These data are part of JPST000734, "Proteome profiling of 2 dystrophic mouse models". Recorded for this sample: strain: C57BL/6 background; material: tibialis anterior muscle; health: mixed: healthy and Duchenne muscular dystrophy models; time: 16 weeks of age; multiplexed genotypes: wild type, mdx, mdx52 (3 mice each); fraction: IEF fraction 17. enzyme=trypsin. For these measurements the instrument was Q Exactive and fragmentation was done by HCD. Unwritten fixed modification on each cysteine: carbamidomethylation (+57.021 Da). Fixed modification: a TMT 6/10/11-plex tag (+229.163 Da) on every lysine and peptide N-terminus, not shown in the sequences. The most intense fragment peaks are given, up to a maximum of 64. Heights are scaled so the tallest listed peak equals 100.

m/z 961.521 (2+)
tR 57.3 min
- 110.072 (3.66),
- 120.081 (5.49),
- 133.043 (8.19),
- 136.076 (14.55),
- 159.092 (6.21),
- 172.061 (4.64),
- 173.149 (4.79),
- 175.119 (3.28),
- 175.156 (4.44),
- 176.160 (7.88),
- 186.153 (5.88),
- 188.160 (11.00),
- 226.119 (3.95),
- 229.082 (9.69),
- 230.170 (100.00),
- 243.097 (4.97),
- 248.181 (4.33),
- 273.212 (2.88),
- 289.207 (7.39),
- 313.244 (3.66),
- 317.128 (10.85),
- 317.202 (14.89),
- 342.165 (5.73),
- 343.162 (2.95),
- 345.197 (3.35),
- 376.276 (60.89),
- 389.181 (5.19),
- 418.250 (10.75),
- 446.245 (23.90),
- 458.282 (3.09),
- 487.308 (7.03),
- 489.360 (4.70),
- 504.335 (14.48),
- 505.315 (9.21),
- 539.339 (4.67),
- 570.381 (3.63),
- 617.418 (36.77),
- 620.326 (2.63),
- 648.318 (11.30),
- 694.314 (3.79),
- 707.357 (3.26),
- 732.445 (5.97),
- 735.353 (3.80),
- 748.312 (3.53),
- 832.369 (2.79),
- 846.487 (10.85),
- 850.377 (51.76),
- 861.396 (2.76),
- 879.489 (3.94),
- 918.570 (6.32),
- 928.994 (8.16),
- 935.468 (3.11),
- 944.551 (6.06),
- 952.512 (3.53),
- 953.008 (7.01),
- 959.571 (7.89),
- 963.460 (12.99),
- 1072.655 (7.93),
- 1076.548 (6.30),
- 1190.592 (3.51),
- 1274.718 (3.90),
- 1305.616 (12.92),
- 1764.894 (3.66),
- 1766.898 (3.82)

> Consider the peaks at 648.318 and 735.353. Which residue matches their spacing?
The interval measures 87.035 and matches serine (S), residue mass 87.032.

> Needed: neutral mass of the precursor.
With 1.00728 as the proton mass, (m/z − 1.00728) × 2 = 1921.027 Da.

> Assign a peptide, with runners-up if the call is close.
SEW[+15.9949]SDLLNDLQK [90%]

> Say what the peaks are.
Imm-W 159.09, whole tag 230.17, a1 289.21, b1 317.20, int(LND) 343.16, y1 376.28, a2 418.25, b2 446.25, y2-NH3 487.31, y2 504.34, y3 617.42, a3 620.33, b3 648.32, a4 707.36, y4 732.45, b4 735.35, b5-H2O 832.37, y5 846.49, b5 850.38, a6 935.47, precursor-H2O^2 952.51, precursor-NH3^2 953.01, y6 959.57, b6 963.46, y7 1072.66, b7 1076.55, b8 1190.59, y9 1274.72, b9 1305.62

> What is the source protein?
ATP-dependent 6-phosphofructokinase, muscle type (Pfkm, P47857), residues 130 to 141.

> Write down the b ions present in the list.
b1, b2, b3, b4, b5, b6, b7, b8 and b9.